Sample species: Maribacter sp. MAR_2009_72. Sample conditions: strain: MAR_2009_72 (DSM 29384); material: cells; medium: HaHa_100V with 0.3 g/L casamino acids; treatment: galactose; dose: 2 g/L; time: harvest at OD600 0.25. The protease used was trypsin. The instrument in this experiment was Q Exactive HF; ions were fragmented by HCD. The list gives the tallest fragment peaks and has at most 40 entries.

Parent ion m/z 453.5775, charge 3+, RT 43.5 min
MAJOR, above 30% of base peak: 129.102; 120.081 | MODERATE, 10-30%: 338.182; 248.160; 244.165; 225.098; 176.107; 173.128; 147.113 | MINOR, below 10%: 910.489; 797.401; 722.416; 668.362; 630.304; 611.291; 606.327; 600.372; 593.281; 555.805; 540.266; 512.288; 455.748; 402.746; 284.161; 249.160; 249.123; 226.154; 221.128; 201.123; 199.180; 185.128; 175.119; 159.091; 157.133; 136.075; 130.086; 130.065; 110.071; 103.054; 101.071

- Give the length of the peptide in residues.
  11 residues.

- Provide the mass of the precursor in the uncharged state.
  1357.711 Da, obtained as 3 × (m/z − 1.00728).

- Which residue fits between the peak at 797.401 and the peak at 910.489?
  The residue matching the gap of 113.088 is leucine or isoleucine (L/I), residue mass 113.084.

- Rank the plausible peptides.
  FTSLLEKYETK (prob. 0.99)

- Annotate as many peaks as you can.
  147.113 (y1) | 248.160 (y2) | 540.266 (y4) | 668.362 (y5) | 797.401 (y6) | 910.489 (y7) | 455.748 (y7++) | 512.288 (y8++) | 555.805 (y9++) | 606.327 (y10++) | 249.123 (b2) | 129.102 (y1-H2O) | 130.086 (y1-NH3) | 221.128 (a2) | 173.128 (internal-SL-CO) | 201.123 (internal-SL) | 120.081 (imm F) | 136.075 (imm Y)

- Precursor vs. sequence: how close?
  With a calculated m/z of 453.5783, the error comes to -1.7 ppm.

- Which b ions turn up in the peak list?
  b2.

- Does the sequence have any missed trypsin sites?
  1, located after K7.

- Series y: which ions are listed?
  y1, y2, y4, y5, y6, y7, y8, y9 and y10.